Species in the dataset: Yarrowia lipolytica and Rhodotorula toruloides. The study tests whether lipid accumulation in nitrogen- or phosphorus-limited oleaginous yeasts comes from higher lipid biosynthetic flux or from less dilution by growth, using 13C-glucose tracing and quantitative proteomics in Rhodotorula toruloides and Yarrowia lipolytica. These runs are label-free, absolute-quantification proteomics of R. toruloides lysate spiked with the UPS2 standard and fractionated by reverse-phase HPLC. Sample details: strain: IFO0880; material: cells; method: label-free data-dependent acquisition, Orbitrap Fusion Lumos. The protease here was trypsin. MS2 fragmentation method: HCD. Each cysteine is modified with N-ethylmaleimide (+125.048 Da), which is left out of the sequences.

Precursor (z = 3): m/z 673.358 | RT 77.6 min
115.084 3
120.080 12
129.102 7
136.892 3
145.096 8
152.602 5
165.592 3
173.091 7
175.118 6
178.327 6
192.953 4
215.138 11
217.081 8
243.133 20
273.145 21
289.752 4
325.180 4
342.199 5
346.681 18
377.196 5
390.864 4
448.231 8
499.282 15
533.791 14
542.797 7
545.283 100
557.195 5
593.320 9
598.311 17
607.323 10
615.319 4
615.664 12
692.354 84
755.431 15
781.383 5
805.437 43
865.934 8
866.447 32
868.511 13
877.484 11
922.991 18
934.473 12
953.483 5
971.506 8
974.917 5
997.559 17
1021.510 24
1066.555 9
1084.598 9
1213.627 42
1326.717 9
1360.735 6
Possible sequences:
#1 IEVKPTSIESEIFPAMAR 0.99
Mods: none
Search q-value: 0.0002
Residues the ladder does not order: I1-E2, K4-S7, M16-A17
Identified fragments: 120.080 immonium F; 175.118 y1; 215.138 a2; 217.081 ES internal; 243.133 b2; 273.145 y5^2+; 342.199 b3; 346.681 y6^2+; 377.196 y3; 448.231 y4; 499.282 b9^2+; 533.791 b10-H2O^2+; 542.797 b10^2+; 545.283 y5; 598.311 b11-H2O^2+; 607.323 b11^2+; 692.354 y6; 755.431 b7; 805.437 y7; 868.511 b8; 934.473 y8; 997.559 b9; 1021.510 y9; 1084.598 b10; 1213.627 b11; 1326.717 b12